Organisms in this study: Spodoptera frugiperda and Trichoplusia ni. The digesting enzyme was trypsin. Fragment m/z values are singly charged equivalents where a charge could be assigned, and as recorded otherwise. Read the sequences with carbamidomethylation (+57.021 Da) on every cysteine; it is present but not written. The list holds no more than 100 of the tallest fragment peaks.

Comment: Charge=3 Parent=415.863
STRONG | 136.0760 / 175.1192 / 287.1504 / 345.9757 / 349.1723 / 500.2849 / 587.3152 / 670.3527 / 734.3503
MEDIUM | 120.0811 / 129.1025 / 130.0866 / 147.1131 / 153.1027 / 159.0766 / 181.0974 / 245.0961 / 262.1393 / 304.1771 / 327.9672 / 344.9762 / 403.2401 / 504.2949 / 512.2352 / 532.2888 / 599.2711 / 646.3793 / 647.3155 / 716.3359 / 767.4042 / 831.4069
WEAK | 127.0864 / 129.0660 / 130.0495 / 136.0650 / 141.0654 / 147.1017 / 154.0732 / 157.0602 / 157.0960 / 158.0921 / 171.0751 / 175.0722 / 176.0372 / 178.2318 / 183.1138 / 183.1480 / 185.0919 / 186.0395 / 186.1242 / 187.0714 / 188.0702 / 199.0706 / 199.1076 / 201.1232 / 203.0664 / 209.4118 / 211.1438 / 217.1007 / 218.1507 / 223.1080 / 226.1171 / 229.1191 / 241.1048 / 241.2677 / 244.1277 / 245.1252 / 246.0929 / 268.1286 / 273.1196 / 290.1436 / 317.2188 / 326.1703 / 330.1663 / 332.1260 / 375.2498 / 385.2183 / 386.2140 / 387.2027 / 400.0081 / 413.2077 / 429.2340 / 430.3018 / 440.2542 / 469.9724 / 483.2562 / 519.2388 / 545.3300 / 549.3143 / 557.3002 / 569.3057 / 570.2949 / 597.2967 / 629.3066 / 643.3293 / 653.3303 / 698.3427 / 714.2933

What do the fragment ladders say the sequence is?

Charge 3+ and m/z 415.863 put the neutral mass of the precursor at 1244.567 Da.

y ions, from the C-terminus, starting at water plus a proton (19.018):
y1 147.1131: +128.0953 = K
y2 262.1393: +115.0262 = D
y3 349.1723: +87.0330 = S
y4 512.2352: +163.0629 = Y
y5 599.2711: +87.0359 = S
y6 714.2933: +115.0222 = perhaps D
Last y -> MH+ (whole peptide): 531.28 = an unresolved gap

b ions in order from the N-terminus, measured from a proton (1.007):
b2 304.1771: +303.1698 = a gap consistent with F + R
b4 532.2888: +228.1117 = a gap consistent with D + L/I, or E + V, or M + P
b5 647.3155: +115.0267 = perhaps D
b6 734.3503: +87.0348 = S

Partial sequence: [gap 303.1698][gap 228.1117][gap 115.0267]SYSDK.

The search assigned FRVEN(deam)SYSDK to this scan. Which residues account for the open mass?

FR weighs 303.170, for the gap of 303.1698.
VE weighs 228.111, for the gap of 228.1117.
N(deam) weighs 115.027, for the gap of 115.0267.
Total: 1244.567 Da calculated, 1244.567 Da from the precursor.

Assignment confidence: 99%
Assignments:
mz,ion
147.1131,y1
262.1393,y2
349.1723,y3
512.2352,y4
599.2711,y5
714.2933,y6
304.1771,b2
532.2888,b4
647.3155,b5
734.3503,b6
129.1025,y1-H2O
130.0866,y1-NH3
244.1277,y2-H2O
287.1504,b2-NH3
629.3066,b5-H2O
716.3359,b6-H2O
375.2498,a3
504.2949,a4
385.2183,internal RVE
120.0811,imm(F)
136.0760,imm(Y)